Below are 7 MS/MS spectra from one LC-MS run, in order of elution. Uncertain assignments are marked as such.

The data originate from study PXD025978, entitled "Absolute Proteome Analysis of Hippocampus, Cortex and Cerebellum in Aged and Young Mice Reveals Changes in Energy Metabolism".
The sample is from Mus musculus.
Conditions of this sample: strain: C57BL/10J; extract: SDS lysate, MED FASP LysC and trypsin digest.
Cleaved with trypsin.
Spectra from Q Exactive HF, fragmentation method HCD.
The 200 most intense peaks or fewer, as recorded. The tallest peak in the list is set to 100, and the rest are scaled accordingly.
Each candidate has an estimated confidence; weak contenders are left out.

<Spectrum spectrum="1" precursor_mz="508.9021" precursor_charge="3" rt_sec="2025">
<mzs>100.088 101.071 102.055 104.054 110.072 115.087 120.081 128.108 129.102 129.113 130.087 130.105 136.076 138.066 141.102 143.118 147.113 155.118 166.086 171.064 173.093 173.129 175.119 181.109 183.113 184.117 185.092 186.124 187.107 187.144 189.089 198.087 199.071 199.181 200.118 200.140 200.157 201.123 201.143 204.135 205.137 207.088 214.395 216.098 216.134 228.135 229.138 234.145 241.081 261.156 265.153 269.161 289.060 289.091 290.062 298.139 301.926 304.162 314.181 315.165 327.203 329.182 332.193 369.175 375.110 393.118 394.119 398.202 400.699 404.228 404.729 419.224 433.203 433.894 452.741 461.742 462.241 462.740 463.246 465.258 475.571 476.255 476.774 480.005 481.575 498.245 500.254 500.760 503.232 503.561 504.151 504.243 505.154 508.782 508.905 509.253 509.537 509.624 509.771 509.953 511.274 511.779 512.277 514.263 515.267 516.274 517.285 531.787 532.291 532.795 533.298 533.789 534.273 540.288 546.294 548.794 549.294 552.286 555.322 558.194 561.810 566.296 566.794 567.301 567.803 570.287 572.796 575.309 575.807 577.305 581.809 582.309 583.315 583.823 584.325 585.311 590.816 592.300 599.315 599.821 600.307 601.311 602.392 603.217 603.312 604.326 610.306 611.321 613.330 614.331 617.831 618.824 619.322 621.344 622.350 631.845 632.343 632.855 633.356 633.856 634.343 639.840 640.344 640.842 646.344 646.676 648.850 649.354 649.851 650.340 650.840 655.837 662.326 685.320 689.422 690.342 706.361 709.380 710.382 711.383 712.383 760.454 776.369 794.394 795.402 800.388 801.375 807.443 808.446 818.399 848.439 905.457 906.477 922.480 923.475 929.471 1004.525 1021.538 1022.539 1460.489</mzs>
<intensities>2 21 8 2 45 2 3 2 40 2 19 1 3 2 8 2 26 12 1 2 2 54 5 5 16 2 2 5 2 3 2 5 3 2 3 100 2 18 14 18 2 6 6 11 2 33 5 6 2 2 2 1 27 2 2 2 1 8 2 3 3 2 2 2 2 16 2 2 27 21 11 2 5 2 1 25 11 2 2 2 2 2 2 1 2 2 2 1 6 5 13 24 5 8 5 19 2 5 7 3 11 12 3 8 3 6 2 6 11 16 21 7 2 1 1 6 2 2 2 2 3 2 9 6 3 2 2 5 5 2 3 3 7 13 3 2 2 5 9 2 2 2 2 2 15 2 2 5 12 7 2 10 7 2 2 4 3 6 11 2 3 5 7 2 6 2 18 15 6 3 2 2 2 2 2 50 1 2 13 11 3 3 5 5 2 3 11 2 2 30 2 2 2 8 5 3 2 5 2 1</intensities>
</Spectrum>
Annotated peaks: 147.113 y1 +K, 204.135 y2 +G, 261.156 y3 +G, 621.344 y6 +RGF, 807.443 y8 +SV, 404.228 y8^2, 922.480 y9 +D, 461.742 y9^2, 1021.538 y10 +V, 511.274 y10^2, 575.309 y11^2 +Q, 618.824 y12^2 +S, 289.060 b2 +HC(triox), 504.151 b4 +SQ, 603.217 b5 +V, 129.102 y1-18, 130.087 y1-17, 186.124 y2-18, 187.107 y2-17, 604.326 y6-17, 905.457 y9-17, 452.741 y9-18^2, 1004.525 y10-17, 566.296 y11-18^2, 566.794 y11-17^2, 610.306 y12-17^2, 685.320 y13-18^2, 503.232 precursor-17^3, 315.165 int. SQV, 101.071 Q immonium, 110.072 H immonium, 120.081 F immonium, 129.113 R immonium, 130.105 y1-18 13C, 205.137 y2 13C, 290.062 b2 13C, 404.729 y8^2 13C, 462.241 y9^2 13C, 462.740 y9^2 13C2, 463.246 y9^2 13C3, 505.154 b4 13C, 511.779 y10^2 13C, 512.277 y10^2 13C2, 575.807 y11^2 13C, 619.322 y12^2 13C, 622.350 y6 13C, 808.446 y8 13C, 1022.539 y10 13C
Peptide call: HC(triox)SQVDSVRGFGGK
Assignment confidence: 0.90
Elemental formula: C61H97N21O23S
Cleavages seen: 9 of 13
Protein: Src substrate cortactin (Cttn, Q60598)
Position in protein: 111-124
Taxon: Mus musculus

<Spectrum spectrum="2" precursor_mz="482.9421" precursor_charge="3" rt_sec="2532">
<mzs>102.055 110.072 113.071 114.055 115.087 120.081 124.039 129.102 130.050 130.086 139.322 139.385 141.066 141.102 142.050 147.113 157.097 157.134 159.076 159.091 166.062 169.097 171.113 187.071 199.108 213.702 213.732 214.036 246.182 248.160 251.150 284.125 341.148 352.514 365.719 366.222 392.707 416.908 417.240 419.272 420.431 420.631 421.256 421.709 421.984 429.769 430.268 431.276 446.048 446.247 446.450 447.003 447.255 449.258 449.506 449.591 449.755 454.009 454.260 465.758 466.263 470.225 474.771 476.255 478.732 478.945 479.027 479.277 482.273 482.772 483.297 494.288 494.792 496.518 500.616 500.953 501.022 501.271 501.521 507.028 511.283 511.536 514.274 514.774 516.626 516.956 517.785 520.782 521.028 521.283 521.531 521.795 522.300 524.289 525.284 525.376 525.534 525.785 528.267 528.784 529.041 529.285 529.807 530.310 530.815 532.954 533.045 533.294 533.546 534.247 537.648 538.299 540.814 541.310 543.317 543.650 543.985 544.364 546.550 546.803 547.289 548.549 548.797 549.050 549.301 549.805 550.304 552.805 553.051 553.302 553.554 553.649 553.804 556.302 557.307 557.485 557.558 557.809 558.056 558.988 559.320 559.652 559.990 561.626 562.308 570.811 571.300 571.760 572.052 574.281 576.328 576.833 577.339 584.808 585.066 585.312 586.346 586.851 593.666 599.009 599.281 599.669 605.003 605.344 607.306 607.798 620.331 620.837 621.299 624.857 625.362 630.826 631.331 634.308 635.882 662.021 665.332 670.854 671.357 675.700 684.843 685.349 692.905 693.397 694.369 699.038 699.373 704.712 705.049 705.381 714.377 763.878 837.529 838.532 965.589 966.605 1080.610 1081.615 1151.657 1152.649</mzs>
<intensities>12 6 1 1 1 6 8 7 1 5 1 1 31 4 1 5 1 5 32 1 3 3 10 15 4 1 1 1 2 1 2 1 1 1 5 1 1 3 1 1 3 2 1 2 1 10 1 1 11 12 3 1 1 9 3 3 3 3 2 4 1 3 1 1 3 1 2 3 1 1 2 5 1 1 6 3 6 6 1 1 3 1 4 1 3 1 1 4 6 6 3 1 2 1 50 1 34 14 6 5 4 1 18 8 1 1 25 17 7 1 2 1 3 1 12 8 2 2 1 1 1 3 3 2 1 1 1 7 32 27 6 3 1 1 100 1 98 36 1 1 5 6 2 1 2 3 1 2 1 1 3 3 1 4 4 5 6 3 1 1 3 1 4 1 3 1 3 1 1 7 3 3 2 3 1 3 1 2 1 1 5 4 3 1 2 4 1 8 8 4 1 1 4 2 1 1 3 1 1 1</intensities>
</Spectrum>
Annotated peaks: 147.113 y1 +K, 837.529 y7, 419.272 y7^2, 965.589 y9 +GA, 1080.610 y10 +N(deam), 540.814 y10^2, 1151.657 y11 +A, 576.328 y11^2, 624.857 y12^2 +P, 416.908 y12^3, 449.258 y13^3 +P, 199.108 b2 +TP, 129.102 y1-18, 130.086 y1-17, 171.113 a2, 417.240 y12^3 13C, 449.591 y13^3 13C, 576.833 y11^2 13C, 577.339 y11^2 13C2, 625.362 y12^2 13C, 838.532 y7 13C, 1081.615 y10 13C
Peptide call: TPPAN(deam)GAPPRVLQK
Assignment confidence: 0.65

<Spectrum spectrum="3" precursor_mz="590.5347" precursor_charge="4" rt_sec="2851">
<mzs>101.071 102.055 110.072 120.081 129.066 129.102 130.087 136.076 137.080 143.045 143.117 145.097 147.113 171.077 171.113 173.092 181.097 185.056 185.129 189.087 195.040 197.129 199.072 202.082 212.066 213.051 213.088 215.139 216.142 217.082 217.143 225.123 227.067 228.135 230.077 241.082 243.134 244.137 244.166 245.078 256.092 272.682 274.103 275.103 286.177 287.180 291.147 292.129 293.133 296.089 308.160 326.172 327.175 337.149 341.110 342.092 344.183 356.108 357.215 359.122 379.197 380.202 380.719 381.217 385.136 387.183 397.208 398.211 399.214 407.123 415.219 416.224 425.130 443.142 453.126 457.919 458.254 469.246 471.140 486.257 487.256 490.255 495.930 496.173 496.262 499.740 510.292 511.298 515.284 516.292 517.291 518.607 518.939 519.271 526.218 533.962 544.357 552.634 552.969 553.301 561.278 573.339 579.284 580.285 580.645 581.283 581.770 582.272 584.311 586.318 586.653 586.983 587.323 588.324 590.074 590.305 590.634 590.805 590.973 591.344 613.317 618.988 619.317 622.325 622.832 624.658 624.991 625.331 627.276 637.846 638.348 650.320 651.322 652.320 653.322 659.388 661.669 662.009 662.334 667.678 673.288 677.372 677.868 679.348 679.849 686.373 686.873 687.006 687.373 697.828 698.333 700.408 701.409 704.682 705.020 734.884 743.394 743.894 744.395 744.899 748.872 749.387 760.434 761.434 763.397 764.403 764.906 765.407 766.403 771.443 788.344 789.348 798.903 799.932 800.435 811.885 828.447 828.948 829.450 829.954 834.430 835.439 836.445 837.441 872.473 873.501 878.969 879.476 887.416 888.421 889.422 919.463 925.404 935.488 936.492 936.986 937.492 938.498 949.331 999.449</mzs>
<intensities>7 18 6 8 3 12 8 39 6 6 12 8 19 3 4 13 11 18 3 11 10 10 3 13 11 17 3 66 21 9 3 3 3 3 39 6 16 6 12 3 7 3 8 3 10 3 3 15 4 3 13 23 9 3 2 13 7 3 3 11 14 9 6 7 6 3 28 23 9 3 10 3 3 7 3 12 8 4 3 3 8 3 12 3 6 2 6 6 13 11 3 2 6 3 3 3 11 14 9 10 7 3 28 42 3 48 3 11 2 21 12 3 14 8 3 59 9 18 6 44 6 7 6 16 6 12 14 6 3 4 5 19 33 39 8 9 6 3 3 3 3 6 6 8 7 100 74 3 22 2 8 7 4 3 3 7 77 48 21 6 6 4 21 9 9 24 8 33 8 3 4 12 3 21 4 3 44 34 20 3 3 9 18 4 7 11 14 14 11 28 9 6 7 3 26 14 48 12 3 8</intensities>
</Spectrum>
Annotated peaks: 147.113 y1 +K, 544.357 y4 +QIR, 272.682 y4^2, 659.388 y5 +N(deam), 760.434 y6 +T, 380.719 y6^2, 637.846 y11^2, 686.373 y12^2 +P, 457.919 y12^3, 743.394 y13^2 +N, 495.930 y13^3, 799.932 y14^2 +L, 828.447 y15^2 +G, 552.634 y15^3, 878.969 y16^2 +T, 586.318 y16^3, 936.492 y17^2 +D, 624.658 y17^3, 667.678 y18^3 +E, 230.077 b2 +DN, 359.122 b3 +E, 129.102 y1-18, 130.087 y1-17, 677.372 y12-18^2, 677.868 y12-17^2, 734.884 y13-17^2, 212.066 b2-18, 213.051 b2-17, 341.110 b3-18, 342.092 b3-17, 471.140 b4-17, 202.082 a2, 256.092 int. DTG-18, 274.103 int. DTG, 101.071 Q immonium, 102.055 E immonium, 275.103 int. DTG 13C, 458.254 y12^3 13C, 496.262 y13^3 13C, 552.969 y15^3 13C, 553.301 y15^3 13C2, 586.653 y16^3 13C, 586.983 y16^3 13C2, 624.991 y17^3 13C, 625.331 y17^3 13C2, 638.348 y11^2 13C, 686.873 y12^2 13C, 687.373 y12^2 13C2, 743.894 y13^2 13C, 744.395 y13^2 13C2, 744.899 y13^2 13C3, 761.434 y6 13C, 800.435 y14^2 13C, 828.948 y15^2 13C, 829.450 y15^2 13C2, 829.954 y15^2 13C3, 879.476 y16^2 13C, 936.986 y17^2 13C
Peptide call: DNEEDTGLNPGRDSVTN(deam)QIRK
Assignment confidence: 0.98
Elemental formula: C94H155N31O40
Cleavages seen: 13 of 20
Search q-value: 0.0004
Protein: Receptor-type tyrosine-protein phosphatase zeta (Ptprz1, B9EKR1)
Position in protein: 436-456
Taxon: Mus musculus

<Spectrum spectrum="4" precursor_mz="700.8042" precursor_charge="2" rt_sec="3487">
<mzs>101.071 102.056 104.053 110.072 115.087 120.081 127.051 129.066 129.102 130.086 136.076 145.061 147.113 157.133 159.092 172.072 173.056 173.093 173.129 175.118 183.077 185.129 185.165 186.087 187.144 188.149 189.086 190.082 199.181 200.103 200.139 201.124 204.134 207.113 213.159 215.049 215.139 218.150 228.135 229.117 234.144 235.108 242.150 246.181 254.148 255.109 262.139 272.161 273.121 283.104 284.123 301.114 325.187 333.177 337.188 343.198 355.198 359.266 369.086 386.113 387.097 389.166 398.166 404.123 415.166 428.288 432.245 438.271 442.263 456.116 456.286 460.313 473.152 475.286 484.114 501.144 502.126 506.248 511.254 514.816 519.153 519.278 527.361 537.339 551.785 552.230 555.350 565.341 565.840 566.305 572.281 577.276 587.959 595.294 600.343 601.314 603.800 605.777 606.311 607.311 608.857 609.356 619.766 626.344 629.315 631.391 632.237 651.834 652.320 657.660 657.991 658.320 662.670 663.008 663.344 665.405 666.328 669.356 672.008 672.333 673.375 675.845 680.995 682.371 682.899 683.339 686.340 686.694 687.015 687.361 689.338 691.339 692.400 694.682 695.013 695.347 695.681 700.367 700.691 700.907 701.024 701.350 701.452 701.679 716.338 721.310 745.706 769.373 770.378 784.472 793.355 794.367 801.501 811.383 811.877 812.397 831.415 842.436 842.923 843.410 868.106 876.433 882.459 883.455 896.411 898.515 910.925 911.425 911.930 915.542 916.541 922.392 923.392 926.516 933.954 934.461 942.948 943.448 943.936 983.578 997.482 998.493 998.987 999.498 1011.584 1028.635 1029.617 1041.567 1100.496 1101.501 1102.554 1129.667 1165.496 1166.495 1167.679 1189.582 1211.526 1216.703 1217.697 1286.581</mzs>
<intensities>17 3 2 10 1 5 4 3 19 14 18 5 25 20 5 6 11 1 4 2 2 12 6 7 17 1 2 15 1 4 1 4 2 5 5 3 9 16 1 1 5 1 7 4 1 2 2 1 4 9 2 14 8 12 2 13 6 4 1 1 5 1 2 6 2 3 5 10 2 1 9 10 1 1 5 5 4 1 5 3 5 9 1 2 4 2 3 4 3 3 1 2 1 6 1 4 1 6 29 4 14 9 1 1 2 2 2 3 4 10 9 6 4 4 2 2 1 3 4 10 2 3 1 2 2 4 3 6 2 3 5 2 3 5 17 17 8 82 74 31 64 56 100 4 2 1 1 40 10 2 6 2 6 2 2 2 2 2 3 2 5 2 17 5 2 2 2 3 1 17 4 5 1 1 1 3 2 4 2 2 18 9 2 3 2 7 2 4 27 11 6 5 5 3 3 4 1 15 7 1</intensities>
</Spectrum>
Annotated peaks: 147.113 y1 +K, 218.150 y2 +A, 333.177 y3 +D, 432.245 y4 +V, 519.278 y5 +S, 606.311 y6 +S, 769.373 y7 +Y, 882.459 y8 +L, 997.482 y9 +D, 1100.496 y10 +C, 173.056 b2 +N(deam)G, 301.114 b3 +Q, 404.123 b4 +C, 519.153 b5 +D, 632.237 b6 +L, 129.102 y1-18, 130.086 y1-17, 200.139 y2-18, 201.124 y2-17, 1211.526 y11-17, 605.777 y11-18^2, 283.104 b3-18, 386.113 b4-18, 387.097 b4-17, 501.144 b5-18, 502.126 b5-17, 145.061 a2, 273.121 a3, 389.166 int. SSVD, 101.071 Q immonium, 136.076 Y immonium, 607.311 y6 13C, 770.378 y7 13C, 883.455 y8 13C, 998.493 y9 13C, 999.498 y9 13C2, 1101.501 y10 13C
Peptide call: N(deam)GQCDLYSSVDAK
Assignment confidence: 0.98
Elemental formula: C57H89N15O24S
Cleavages seen: 11 of 12
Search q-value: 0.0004
Protein: Glutamate receptor ionotropic, delta-2 (Grid2, Q61625)
Position in protein: 808-820
Taxon: Mus musculus

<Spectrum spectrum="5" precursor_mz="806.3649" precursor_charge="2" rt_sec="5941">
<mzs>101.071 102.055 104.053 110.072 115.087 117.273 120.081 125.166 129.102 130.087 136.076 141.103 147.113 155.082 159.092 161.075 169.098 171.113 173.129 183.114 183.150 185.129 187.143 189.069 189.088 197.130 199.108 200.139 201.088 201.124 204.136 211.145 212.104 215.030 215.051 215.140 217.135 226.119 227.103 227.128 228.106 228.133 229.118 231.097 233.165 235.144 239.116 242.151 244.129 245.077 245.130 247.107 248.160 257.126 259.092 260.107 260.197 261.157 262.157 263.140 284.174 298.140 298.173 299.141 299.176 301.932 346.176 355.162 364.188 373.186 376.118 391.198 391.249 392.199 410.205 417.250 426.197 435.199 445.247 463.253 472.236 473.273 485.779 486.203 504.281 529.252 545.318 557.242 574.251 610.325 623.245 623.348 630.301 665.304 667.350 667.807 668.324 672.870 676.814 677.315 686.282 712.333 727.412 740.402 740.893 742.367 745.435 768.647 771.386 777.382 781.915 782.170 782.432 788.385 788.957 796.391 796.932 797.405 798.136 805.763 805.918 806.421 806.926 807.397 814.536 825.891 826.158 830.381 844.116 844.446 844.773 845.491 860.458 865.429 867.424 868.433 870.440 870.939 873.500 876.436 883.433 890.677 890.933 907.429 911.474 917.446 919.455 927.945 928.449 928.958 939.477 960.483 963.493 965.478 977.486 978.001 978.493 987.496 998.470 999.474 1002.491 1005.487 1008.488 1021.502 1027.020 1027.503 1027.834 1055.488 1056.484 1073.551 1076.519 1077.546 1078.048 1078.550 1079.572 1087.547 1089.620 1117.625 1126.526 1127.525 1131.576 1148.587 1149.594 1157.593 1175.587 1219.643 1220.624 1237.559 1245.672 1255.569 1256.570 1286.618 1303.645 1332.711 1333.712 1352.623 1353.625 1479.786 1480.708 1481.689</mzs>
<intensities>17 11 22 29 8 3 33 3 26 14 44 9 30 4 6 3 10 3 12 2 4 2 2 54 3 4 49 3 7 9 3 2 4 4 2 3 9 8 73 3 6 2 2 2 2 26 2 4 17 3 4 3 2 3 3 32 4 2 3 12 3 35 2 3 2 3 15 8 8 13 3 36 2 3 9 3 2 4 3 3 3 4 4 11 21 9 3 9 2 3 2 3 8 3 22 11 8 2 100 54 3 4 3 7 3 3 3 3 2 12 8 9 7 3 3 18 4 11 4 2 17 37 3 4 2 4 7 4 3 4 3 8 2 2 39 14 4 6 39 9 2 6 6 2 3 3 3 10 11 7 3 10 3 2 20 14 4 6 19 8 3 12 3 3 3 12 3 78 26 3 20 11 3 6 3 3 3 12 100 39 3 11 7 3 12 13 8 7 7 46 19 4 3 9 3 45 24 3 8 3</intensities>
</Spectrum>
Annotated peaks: 147.113 y1 +K, 244.129 y2 +D(-h2o), 391.198 y3 +F, 504.281 y4 +L, 667.350 y5 +Y, 796.391 y6 +E, 867.424 y7 +A, 998.470 y8 +M, 1055.488 y9 +G, 1126.526 y10 +A, 1255.569 y11 +E, 1352.623 y12 +P, 676.814 y12^2, 712.333 y13^2 +A, 189.069 b2 +MG, 260.107 b3 +A, 486.203 b5 +PE, 557.242 b6 +A, 129.102 y1-18, 130.087 y1-17, 226.119 y2-18, 227.103 y2-17, 373.186 y3-18, 1237.559 y11-18, 667.807 y12-18^2, 161.075 a2, 141.103 int. AP-28, 169.098 int. AP, 201.088 int. EA, 298.140 int. APE, 355.162 int. GAPE, 102.055 E immonium, 104.053 M immonium, 120.081 F immonium, 136.076 Y immonium, 228.106 y2-17 13C, 245.130 y2 13C, 299.141 int. APE 13C, 392.199 y3 13C, 677.315 y12^2 13C, 868.433 y7 13C, 999.474 y8 13C, 1056.484 y9 13C, 1127.525 y10 13C, 1256.570 y11 13C, 1353.625 y12 13C
Peptide call: MGAPEAGMAEYLFD(-h2o)K
Assignment confidence: 0.90
Elemental formula: C72H106N16O22S2
Cleavages seen: 13 of 14
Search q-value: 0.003
Protein: Ferritin heavy chain (Fth1, P09528)
Position in protein: 159-173
Taxon: Mus musculus

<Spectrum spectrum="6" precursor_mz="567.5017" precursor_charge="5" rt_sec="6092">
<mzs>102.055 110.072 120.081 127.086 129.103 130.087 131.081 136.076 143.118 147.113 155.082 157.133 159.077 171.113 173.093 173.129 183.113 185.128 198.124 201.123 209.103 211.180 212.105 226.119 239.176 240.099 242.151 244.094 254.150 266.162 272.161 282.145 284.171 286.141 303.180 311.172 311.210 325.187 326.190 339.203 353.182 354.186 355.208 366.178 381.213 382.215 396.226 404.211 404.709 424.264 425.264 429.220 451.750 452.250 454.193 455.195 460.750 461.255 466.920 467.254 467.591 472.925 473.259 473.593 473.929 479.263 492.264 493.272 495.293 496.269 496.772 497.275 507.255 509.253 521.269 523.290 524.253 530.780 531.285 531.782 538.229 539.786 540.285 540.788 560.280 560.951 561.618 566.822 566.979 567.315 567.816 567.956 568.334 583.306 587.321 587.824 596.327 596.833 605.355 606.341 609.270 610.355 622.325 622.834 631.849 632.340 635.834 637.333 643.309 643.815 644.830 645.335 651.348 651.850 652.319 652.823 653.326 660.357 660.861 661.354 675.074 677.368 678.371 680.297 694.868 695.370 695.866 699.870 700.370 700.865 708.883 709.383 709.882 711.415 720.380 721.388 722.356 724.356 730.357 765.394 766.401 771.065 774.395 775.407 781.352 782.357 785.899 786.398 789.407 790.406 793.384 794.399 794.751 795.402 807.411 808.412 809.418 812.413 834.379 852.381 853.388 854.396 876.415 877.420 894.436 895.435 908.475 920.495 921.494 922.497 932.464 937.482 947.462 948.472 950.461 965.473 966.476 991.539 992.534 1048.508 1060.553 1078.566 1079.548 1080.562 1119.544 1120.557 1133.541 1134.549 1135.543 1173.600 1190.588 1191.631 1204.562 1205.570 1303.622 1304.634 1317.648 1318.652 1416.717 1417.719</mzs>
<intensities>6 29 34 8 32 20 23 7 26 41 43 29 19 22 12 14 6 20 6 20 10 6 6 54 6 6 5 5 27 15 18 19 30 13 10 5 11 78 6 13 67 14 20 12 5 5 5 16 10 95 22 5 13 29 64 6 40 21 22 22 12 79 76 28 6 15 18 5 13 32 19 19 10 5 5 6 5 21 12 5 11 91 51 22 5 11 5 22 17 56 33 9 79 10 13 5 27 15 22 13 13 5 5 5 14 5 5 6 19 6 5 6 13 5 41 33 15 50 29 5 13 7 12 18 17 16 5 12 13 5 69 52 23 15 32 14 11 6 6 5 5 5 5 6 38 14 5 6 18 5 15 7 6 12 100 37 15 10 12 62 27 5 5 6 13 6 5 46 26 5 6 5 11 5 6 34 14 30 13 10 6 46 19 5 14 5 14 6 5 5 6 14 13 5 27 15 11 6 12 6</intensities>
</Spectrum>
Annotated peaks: none made
Peptide call: unknown

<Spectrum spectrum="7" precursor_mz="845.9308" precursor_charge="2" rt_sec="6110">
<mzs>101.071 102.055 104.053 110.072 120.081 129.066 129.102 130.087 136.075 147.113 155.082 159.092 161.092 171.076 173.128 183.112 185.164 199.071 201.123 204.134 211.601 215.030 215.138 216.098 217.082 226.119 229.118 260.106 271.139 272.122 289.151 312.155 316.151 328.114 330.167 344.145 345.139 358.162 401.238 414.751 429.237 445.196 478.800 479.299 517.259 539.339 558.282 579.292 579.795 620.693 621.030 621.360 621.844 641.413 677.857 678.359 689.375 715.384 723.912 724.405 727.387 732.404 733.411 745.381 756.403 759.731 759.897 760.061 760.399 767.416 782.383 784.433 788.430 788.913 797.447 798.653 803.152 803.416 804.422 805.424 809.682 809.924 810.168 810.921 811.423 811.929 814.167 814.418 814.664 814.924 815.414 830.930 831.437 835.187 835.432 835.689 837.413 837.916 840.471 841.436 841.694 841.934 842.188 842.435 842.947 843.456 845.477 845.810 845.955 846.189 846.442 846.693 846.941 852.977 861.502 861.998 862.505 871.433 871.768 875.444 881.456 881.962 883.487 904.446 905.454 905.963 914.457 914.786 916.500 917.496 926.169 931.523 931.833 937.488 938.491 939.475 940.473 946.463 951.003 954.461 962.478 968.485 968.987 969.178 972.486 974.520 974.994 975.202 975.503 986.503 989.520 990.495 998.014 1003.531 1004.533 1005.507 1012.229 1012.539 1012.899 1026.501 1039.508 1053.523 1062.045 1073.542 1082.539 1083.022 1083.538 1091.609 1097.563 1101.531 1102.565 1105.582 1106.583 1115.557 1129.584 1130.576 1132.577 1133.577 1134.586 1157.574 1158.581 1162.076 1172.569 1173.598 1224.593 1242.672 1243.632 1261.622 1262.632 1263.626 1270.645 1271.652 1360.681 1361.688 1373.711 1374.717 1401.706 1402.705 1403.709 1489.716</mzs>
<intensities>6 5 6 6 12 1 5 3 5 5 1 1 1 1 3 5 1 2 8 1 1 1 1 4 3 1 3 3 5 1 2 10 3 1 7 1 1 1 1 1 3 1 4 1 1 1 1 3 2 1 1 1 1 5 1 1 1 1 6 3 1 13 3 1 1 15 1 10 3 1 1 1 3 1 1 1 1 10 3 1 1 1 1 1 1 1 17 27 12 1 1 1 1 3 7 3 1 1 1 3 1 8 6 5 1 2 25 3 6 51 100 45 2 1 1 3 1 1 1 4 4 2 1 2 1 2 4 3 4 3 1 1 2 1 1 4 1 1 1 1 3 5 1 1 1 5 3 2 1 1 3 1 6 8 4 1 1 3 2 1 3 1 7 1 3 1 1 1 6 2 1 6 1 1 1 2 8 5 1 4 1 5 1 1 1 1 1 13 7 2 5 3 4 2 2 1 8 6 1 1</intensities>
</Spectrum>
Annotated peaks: 161.092 y2 +AA, 289.151 y3 +Q, 689.375 y6 +RLM, 803.416 y7 +N, 916.500 y8 +I, 1003.531 y9 +S, 1132.577 y10 +E, 1261.622 y11 +E, 1360.681 y12 +V, 1489.716 y13 +E, 745.381 y13^2, 201.123 b2 +LS, 330.167 b3 +E, 429.237 b4 +V, 558.282 b5 +E, 1157.574 b10, 579.292 b10^2, 1270.645 b11 +L, 1401.706 b12 +M, 271.139 y3-18, 272.122 y3-17, 986.503 y9-17, 1115.557 y10-17, 183.112 b2-18, 312.155 b3-18, 173.128 a2, 401.238 a4, 1129.584 a10, 1242.672 a11, 1373.711 a12, 316.151 int. SEV, 358.162 int. EVE, 445.196 int. SEVE, 101.071 Q immonium, 102.055 E immonium, 104.053 M immonium, 579.795 b10^2 13C, 804.422 y7 13C, 805.424 y7 13C2, 917.496 y8 13C, 1004.533 y9 13C, 1133.577 y10 13C, 1134.586 y10 13C2, 1158.581 b10 13C, 1262.632 y11 13C, 1263.626 y11 13C2, 1271.652 b11 13C, 1361.688 y12 13C, 1374.717 a12 13C, 1402.705 b12 13C, 1403.709 b12 13C2
Peptide call: LSEVEESINRLMQAA with an M+1 precursor
Assignment confidence: 0.99
Elemental formula: C70H120N20O26S
Cleavages seen: 12 of 14
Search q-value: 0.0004
Protein: COMM domain-containing protein 1 (Commd1, Q8K4M5)
Position in protein: 174-188
Taxon: Mus musculus